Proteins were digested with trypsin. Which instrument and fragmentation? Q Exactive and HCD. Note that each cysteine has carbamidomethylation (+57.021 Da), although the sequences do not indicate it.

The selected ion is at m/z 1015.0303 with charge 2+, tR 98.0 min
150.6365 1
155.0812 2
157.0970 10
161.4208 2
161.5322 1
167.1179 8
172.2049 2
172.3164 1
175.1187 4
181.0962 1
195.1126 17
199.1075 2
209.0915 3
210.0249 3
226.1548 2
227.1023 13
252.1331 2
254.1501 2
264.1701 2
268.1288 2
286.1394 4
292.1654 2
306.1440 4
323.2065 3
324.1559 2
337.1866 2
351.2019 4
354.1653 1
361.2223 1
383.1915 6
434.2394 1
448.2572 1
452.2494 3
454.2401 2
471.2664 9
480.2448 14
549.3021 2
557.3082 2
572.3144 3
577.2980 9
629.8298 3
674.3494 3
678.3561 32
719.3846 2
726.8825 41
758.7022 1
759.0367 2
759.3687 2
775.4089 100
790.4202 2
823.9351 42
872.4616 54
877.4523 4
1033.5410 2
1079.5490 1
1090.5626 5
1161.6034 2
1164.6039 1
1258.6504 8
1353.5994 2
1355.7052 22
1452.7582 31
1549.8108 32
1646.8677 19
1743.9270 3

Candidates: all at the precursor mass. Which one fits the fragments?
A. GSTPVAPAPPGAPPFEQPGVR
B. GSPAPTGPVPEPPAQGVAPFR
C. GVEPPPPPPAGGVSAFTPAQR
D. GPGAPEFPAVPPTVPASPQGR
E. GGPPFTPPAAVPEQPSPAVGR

Result: C, GVEPPPPPPAGGVSAFTPAQR.

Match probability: 99%
Peaks accounted for: 157.0970 b(2); 167.1179 PP-28 internal; 175.1187 y(1); 181.0962 TP-18 internal; 195.1126 PP internal; 199.1075 TP internal; 209.0915 EP-18 internal; 227.1023 EP internal; 268.1288 b(3)-18; 286.1394 b(3); 292.1654 PPP internal; 306.1440 SAF internal; 324.1559 EPP internal; 383.1915 b(4); 452.2494 a(5); 454.2401 y(4)-17; 471.2664 y(4); 480.2448 b(5); 549.3021 a(6); 557.3082 PPPPPA internal; 572.3144 y(5); 577.2980 b(6); 629.8298 y(13)^2; 674.3494 b(7); 678.3561 y(14)^2; 719.3846 y(6); 726.8825 y(15)^2; 775.4089 y(16)^2; 790.4202 y(7); 823.9351 y(17)^2; 872.4616 y(18)^2; 877.4523 y(8); 1033.5410 y(10); 1090.5626 y(11); 1161.6034 y(12); 1258.6504 y(13); 1355.7052 y(14); 1452.7582 y(15); 1549.8108 y(16); 1646.8677 y(17); 1743.9270 y(18)